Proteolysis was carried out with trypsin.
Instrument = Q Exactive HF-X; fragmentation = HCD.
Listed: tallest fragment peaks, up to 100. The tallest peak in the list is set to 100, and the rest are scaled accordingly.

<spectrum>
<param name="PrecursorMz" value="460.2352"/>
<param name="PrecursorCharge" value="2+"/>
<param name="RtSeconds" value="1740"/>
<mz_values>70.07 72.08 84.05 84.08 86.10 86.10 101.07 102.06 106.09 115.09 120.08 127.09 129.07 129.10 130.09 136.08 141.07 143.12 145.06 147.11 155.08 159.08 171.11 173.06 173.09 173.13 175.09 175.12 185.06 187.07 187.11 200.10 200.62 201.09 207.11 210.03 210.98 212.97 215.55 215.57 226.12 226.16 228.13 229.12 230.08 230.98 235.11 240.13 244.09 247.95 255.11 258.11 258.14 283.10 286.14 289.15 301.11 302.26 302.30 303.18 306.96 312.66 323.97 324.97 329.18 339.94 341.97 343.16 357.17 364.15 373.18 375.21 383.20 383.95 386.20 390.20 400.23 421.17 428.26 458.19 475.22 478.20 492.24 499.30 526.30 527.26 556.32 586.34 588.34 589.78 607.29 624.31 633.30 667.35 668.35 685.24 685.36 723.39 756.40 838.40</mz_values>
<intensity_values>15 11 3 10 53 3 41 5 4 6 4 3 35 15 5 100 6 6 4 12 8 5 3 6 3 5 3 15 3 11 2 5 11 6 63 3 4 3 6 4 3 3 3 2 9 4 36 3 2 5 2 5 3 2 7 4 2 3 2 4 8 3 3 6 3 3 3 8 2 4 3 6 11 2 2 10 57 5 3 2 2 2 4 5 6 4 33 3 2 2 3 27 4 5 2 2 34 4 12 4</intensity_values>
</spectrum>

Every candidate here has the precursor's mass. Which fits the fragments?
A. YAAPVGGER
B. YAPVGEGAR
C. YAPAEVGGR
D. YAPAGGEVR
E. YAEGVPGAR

Answer: E, YAEGVPGAR.

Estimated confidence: 0.99
Fragment matches:
y1 175.12
y3 303.18
y4 400.23
y4^2+ 200.62
y5 499.30
y6 556.32
y7 685.36
y8 756.40
b2 235.11
b3 364.15
b4 421.17
y4-NH3 383.20
y7-H2O 667.35
a2 207.11
int GA-CO 101.07
int PG-CO 127.09
int GA 129.07
int PG 155.08
int EG-CO 159.08
int AE-CO 173.09
int EG 187.07
int AE 201.09
int PGA 226.12
int AEG 258.11
int EGV 286.14
immonium P 70.07
immonium V 72.08
immonium E-H2O 84.05
immonium E 102.06
immonium Y 136.08